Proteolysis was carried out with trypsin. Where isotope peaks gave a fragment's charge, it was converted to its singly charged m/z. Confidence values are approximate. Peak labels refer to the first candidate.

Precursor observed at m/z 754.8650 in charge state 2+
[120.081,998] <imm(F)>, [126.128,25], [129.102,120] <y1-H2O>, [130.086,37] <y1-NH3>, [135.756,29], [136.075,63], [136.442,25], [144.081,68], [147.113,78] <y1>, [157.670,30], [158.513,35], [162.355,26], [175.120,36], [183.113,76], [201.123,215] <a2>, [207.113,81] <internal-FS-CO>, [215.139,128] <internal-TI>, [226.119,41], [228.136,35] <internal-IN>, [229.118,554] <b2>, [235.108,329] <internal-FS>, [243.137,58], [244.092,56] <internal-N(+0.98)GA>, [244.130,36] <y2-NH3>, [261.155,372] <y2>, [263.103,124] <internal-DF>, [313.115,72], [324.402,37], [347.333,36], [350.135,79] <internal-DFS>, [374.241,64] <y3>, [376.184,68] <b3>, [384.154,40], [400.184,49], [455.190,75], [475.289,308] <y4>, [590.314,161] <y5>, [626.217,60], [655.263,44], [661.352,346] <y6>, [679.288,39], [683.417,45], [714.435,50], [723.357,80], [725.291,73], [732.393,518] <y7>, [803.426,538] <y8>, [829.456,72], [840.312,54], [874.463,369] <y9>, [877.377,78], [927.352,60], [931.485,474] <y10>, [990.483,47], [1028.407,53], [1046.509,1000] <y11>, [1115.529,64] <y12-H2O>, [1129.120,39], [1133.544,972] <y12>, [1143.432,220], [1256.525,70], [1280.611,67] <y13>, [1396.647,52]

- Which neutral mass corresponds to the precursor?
  1507.715 Da, where the mass equals 2 times (m/z − 1.00728).

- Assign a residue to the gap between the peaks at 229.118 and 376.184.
  Observed 147.066, residue mass 147.068, matched to phenylalanine (F).

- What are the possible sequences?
  LDFSN(+0.98)GAAAADTINK
ID confidence: 99%

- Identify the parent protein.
  Antichymotrypsin-2-like isoform X1 (LOC113492637, A0A7E5VCJ0, Trichoplusia ni), residues 159 to 173.

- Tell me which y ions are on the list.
  y1, y2, y3, y4, y5, y6, y7, y8, y9, y10, y11, y12 and y13.

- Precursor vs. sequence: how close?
  Calc. m/z 754.8650, error 0.0 ppm.

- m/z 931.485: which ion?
  The signal at m/z 931.485 corresponds to y10, namely the last 10 residues (GAAAADTINK), charge 1+.